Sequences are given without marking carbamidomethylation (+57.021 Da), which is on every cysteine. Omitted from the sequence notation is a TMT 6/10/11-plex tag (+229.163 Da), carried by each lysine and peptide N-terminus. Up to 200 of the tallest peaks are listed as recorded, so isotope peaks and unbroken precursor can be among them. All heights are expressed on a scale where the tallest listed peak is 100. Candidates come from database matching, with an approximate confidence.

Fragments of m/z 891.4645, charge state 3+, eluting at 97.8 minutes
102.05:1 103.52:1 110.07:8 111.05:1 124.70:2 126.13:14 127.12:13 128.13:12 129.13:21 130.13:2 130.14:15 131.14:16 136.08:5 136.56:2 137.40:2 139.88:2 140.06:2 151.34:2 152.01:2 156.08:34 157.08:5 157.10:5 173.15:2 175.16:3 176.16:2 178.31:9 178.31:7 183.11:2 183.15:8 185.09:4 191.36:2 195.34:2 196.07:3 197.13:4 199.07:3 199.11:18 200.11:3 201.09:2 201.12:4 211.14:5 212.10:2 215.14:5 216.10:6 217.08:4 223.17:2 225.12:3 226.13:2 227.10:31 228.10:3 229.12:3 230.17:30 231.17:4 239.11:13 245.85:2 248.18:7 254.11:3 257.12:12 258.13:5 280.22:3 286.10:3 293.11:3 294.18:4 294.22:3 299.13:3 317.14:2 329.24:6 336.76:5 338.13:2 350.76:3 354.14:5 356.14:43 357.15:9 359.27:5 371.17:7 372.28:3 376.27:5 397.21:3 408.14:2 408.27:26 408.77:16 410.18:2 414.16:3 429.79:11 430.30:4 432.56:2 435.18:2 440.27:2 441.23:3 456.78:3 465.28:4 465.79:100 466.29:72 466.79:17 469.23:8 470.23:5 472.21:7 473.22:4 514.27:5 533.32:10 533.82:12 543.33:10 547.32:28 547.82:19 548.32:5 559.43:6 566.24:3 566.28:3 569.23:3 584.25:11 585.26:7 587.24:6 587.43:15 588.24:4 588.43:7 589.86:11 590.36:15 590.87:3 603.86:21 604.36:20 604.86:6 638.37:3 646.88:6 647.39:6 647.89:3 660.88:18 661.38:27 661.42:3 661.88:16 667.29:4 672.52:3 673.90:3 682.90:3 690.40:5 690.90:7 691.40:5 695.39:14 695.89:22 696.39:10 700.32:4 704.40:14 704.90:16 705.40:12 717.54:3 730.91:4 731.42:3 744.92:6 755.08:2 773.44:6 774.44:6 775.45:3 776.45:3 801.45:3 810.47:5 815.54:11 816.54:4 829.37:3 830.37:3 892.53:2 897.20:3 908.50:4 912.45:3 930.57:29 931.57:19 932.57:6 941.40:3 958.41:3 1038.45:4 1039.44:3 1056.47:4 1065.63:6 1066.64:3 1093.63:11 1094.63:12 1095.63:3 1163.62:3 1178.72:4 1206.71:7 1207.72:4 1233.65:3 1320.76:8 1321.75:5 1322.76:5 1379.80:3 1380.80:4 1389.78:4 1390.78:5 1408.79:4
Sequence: KLDDYLNSPLPEEIDTNTH
Match confidence: secure, 99%
PTMs: only the fixed ones
Molecular formula: C112[13C]8H188N26[15N]2O40
Monoisotopic mass: 2671.3747 Da
Error: -1.1 ppm
Share of listed intensity explained: 75%
Bonds covered: 16 of 18
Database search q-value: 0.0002
Source protein: Chloride intracellular channel protein 5 (Clic5, Q8BXK9)
Species: Mus musculus
Order taken from the database: P9-P11
Peak identities:
Imm-E 102.05
Imm-H 110.07
tag reporter 126.13
tag reporter 127.12
tag reporter 128.13
tag reporter 129.13
tag reporter 130.13
tag reporter 130.14
tag reporter 131.14
Imm-Y 136.08
y_1 156.08
y_1 13C 157.08
internal-SP-CO 157.10
internal-PL-CO 183.15
internal-SP 185.09
internal-DT-H2O 199.07
internal-PE-CO 199.11
internal-PE-CO 13C 200.11
internal-LD-CO 201.12
internal-PL 211.14
internal-TN 216.10
internal-DT 217.08
internal-PE 227.10
internal-PE 13C 228.10
internal-LD 229.12
whole tag 230.17
whole tag 13C 231.17
y_2-H2O 239.11
y_2 257.12
y_2 13C 258.13
b_1^2 294.22
internal-NSP 299.13
internal-TNT 317.14
internal-PEE-H2O 338.13
b_2^2 350.76
y_3-NH3 354.14
internal-PEE 356.14
internal-PEE 13C 357.15
y_3 371.17
b_3^2 408.27
b_3^2 13C 408.77
b_4-H2O^2 456.78
b_4^2 465.79
b_4^2 13C 466.29
b_4^2 13C2 466.79
internal-LPEE 469.23
internal-LPEE 13C 470.23
y_4 472.21
y_4 13C 473.22
b_5^2 547.32
b_5^2 13C 547.82
b_5^2 13C2 548.32
a_1 559.43
internal-PLPEE 566.28
y_5-H2O 569.23
internal-PEEID 584.25
internal-PEEID 13C 585.26
y_5 587.24
b_1 587.43
y_5 13C 588.24
b_1 13C 588.43
b_6^2 603.86
b_6^2 13C 604.36
b_6^2 13C2 604.86
b_7^2 660.88
b_7^2 13C 661.38
b_7^2 13C2 661.88
a_2 672.52
b_8-H2O^2 695.39
b_8-H2O^2 13C 695.89
b_8-H2O^2 13C2 696.39
y_6 700.32
b_8^2 704.40
b_8^2 13C 704.90
b_8^2 13C2 705.40
b_3 815.54
b_3 13C 816.54
y_7 829.37
b_4 930.57
b_4 13C 931.57
b_4 13C2 932.57
y_8 958.41
a_5 1065.63
a_5 13C 1066.64
b_5 1093.63
b_5 13C 1094.63
b_5 13C2 1095.63
a_6 1178.72
b_6 1206.71
b_6 13C 1207.72
b_7 1320.76
b_7 13C 1321.75
b_7 13C2 1322.76
b_8-H2O 1389.78
b_8-H2O 13C 1390.78

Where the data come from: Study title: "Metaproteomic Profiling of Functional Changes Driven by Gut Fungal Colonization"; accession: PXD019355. The sample material stems from Mus musculus. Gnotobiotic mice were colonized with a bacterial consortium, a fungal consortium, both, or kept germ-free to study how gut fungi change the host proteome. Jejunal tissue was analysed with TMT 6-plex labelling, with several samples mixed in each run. Sample details: material: jejunal tissue. Proteolysis was carried out with trypsin. MS2 spectra: HCD, acquired on Orbitrap Fusion Lumos.